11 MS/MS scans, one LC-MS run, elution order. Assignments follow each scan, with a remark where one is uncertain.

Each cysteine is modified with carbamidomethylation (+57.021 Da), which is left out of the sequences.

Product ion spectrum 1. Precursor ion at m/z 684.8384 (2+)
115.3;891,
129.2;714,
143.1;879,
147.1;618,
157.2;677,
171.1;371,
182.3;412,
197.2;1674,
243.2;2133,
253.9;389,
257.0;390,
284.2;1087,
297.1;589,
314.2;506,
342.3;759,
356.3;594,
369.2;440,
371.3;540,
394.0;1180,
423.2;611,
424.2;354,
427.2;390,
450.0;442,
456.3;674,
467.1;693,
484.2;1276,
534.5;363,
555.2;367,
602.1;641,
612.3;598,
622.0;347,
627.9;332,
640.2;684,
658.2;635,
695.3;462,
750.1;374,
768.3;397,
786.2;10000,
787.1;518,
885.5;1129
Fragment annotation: y1 (147.1); y2 (284.2); y3 (371.3); y5 (602.1); y7 (786.2); y7^2 (394.0); y8 (885.5); b2 (143.1); b5 (356.3); b6 (484.2); y1-H2O (129.2); y7-H2O (768.3); a2 (115.3); a6 (456.3); y7 isotope (787.1)
Proposed peptides: {"AAVGGQVPSACSHK": 0.99}
Residues the ladder does not order: V3-G5, P8-S9, A10-C11

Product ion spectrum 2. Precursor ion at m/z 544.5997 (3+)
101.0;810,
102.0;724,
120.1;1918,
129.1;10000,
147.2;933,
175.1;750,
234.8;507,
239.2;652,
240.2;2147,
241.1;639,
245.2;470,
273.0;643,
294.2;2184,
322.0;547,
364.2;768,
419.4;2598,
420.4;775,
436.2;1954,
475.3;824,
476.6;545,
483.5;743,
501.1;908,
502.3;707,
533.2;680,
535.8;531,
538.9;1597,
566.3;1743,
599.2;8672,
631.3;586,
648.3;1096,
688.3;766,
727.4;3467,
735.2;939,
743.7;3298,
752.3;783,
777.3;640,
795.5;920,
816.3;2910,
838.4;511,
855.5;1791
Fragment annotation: y1 (175.1); y2 (322.0); y3 (436.2); y4 (599.2); y5 (727.4); y5^2 (364.2); y6 (855.5); y8^2 (566.3); y10^2 (688.3); y11^2 (752.3); b2^2 (129.1); b4 (501.1); b5 (648.3); b6 (777.3); y6-NH3 (838.4); b2-NH3 (240.2); b5-NH3 (631.3); a1 (101.0); parent-H2O^3 (538.9); imm(F) (120.1)
Proposed peptides: {"KQEDFEQKYNFR": 0.99}
Residues the ladder does not order: E3-D4

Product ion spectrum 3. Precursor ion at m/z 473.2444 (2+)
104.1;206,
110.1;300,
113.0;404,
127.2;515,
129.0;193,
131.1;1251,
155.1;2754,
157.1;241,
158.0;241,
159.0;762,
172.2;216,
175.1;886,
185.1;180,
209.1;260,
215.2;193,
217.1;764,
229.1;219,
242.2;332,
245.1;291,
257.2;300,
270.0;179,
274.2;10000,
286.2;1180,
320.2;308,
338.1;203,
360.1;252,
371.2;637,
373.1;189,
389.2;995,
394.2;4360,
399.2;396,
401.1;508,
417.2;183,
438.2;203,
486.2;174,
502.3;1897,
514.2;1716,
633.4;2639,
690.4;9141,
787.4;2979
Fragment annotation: y1 (175.1); y2 (274.2); y3 (389.2); y4 (502.3); y5 (633.4); y6 (690.4); y7 (787.4); y7^2 (394.2); b2 (159.0); y1-H2O (157.1); y1-NH3 (158.0); y2-NH3 (257.2); y3-H2O (371.2); a2 (131.1); imm(M) (104.1)
Proposed peptides: {"ASPGMIDVR": 0.99}
Residues the ladder does not order: A1-S2

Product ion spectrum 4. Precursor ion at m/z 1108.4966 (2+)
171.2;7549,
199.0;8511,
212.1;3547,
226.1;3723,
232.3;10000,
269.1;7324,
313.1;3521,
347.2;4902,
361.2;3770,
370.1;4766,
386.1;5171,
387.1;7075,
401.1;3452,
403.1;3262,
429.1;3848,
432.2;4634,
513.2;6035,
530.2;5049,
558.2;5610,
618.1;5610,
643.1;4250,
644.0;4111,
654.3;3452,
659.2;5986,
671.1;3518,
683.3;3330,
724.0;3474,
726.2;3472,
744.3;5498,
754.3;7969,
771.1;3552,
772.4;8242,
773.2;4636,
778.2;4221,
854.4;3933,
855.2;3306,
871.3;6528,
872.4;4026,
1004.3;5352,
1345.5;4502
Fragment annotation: y2 (232.3); y3 (361.2); y4 (432.2); y5 (618.1); y6 (778.2); y12 (1345.5); b2 (199.0); b3 (313.1); b4 (370.1); b5 (530.2); b6 (659.2); b7 (772.4); b8 (871.3); b7-H2O (754.3); a2 (171.2); b7 isotope (773.2); b8 isotope (872.4)
Proposed peptides: {"TPNGCELVVGGEPQCWAEGR": 0.99}
Residues the ladder does not order: T1-P2, V9-Q14, G19-R20

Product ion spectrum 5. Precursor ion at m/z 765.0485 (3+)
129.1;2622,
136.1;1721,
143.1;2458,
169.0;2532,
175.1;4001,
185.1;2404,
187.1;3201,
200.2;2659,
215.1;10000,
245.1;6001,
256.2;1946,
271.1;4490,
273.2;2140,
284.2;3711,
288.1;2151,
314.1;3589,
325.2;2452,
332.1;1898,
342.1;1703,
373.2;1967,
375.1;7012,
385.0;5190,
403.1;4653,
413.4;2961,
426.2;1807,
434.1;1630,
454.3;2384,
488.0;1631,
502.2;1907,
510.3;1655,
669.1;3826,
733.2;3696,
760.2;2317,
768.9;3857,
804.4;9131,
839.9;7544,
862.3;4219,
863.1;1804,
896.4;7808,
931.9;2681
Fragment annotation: y1 (175.1); y2 (288.1); y3 (375.1); y6 (733.2); y7 (862.3); y11^2 (669.1); y13^2 (768.9); y14^2 (804.4); y15^2 (839.9); y16^2 (896.4); y17^2 (931.9); b2 (215.1); b5 (502.2); y2-NH3 (271.1); a2 (187.1); imm(Y) (136.1); y7 isotope (863.1)
Proposed peptides: {"VDESALAAQAYALKEENDSLR": 0.99}
Residues the ladder does not order: V1-D2, E3-S4, Q9-A10, Y11-K14, E16-D18

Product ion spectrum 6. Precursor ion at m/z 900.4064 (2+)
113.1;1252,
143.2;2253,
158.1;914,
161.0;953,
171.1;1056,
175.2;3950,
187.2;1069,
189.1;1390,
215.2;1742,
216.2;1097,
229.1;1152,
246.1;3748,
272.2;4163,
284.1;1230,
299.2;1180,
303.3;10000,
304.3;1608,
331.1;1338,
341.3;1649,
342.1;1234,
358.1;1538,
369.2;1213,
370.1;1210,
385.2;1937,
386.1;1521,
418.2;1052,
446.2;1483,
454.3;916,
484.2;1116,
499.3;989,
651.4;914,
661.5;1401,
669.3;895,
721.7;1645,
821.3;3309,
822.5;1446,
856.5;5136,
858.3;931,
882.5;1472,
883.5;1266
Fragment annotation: y1 (175.2); y2 (303.3); y6 (821.3); b2 (189.1); b3 (246.1); b5 (446.2); y1-NH3 (158.1); b2-H2O (171.1); b4-H2O (341.3); a2 (161.0); y3 or a5 (418.2); y6 isotope (822.5)
Proposed peptides: {"GMGLSMGTMICGWDKR": 0.99}
Residues the ladder does not order: G1-M2, L4-S5, M6-I10, C11-D14

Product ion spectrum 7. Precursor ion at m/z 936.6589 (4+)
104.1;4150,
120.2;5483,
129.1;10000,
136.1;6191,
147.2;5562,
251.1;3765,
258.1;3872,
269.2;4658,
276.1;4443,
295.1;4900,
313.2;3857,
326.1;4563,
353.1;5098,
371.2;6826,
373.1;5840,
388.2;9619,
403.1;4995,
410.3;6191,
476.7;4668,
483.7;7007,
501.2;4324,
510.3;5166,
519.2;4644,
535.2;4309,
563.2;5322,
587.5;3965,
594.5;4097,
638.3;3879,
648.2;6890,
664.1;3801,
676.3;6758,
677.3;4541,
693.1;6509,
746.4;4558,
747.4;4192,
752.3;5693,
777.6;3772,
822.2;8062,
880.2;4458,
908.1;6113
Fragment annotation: y1 (147.2); y2 (276.1); y6 (822.2); b5 (693.1); b7 (908.1); a2 (258.1); imm(M) (104.1); imm(F) (120.2); imm(Y) (136.1)
Proposed peptides: {"ERYEDSQQEEAQYGAMFQEQLM[+15.9949]TLKEECEK": 0.65, "ERYEDSQQEEAQYGAM[+15.9949]FQEQLMTLKEECEK": 0.20}

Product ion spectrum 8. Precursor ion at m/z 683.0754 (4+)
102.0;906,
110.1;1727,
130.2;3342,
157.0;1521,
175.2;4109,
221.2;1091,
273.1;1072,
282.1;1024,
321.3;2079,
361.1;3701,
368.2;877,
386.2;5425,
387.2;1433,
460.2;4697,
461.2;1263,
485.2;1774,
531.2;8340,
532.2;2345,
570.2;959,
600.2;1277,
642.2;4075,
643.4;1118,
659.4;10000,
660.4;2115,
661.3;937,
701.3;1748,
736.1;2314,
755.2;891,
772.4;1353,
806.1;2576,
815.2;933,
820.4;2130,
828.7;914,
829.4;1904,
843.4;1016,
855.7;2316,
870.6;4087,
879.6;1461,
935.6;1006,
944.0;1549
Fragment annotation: y1 (175.2); y3 (361.1); y4 (460.2); y5 (531.2); y6 (659.4); y7 (772.4); y8 (843.4); b3 (386.2); b4 (485.2); b5 (600.2); b6 (701.3); b12^2 (736.1); b14^2 (879.6); b15^2 (944.0); y1-H2O (157.0); y2-NH3 (273.1); b3-H2O (368.2); a2 (221.2); imm(H) (110.1); b3 isotope (387.2); y4 isotope (461.2); y5 isotope (532.2); y6 isotope (660.4)
Proposed peptides: {"TFHVDTPEEREEWTEAIQAVADR": 0.99}
Residues the ladder does not order: T1-H3, P7-E12, W13-T14, A21-D22

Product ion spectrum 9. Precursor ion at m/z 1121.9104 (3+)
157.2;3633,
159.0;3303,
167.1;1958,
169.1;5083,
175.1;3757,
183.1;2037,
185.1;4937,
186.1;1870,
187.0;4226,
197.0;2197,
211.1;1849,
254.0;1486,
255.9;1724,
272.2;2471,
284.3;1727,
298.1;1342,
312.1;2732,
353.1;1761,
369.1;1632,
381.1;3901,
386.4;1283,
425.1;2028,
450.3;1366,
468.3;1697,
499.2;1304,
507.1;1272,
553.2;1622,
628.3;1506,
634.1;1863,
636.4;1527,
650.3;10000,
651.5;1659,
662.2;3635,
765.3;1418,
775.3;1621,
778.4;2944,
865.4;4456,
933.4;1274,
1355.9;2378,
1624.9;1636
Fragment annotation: y1 (175.1); y2 (312.1); y3 (425.1); y4 (553.2); y5 (650.3); y6 (778.4); y7 (865.4); y24^2 (1355.9); b2 (187.0); b2-H2O (169.1); b4-H2O (353.1); a2 (159.0); b10-H2O or y16^2 (933.4)
Proposed peptides: {"SVSPSPVPLSSNYIAQISNGQQLMSQPQLHR": 0.90}
Residues the ladder does not order: S1-V2, S3-V7, P8-M24

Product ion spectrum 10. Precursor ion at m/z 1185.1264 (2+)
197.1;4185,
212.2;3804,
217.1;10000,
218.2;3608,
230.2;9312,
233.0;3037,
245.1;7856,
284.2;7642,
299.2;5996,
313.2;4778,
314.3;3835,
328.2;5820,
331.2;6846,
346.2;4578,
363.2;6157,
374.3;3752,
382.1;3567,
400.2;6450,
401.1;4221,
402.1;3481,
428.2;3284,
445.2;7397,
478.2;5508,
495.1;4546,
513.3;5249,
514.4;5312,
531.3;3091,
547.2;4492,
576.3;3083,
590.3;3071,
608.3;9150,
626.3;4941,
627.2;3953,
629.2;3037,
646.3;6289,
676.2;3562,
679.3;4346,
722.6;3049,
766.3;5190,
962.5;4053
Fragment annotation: y4 (445.2); y5 (608.3); y6 (679.3); y7 (766.3); y9 (962.5); b2 (245.1); b3 (346.2); y3-H2O (299.2); y5-H2O (590.3); a2 (217.1)
Proposed peptides: {"MITQTSITPYIASPVSAYQVAK": 0.90}
Residues the ladder does not order: M1-I2, Q4-S13, P14-V15, Q19-K22

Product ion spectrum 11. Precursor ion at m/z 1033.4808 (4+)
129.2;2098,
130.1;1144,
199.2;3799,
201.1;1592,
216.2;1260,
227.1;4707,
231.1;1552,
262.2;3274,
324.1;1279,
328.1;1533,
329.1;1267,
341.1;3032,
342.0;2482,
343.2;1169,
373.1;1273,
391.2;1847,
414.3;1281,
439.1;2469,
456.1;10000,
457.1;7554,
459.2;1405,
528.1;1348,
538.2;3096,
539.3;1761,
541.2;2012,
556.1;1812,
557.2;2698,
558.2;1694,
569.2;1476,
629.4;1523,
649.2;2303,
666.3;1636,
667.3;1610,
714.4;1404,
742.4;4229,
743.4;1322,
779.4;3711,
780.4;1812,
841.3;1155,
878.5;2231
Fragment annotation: y2 (262.2); y3 (391.2); y4 (538.2); y5 (666.3); y6 (779.4); y7 (878.5); b2 (216.2); b6 (629.4); b7 (742.4); y1-H2O (129.2); a7 (714.4); b7 isotope (743.4); y6 isotope (780.4)
Proposed peptides: {"SKLTQAIAETPENDIPETEVEDDEGWMSHVLQFEDK": 0.90}
Residues the ladder does not order: S1-K2, L3-A6, A8-H29, D35-K36

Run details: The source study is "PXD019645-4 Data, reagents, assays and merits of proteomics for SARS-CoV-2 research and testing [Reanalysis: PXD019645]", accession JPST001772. Cleavage enzyme: trypsin. The instrument in this experiment was Orbitrap Fusion Lumos. MS2 resolution: low (0.5 m/z tolerance).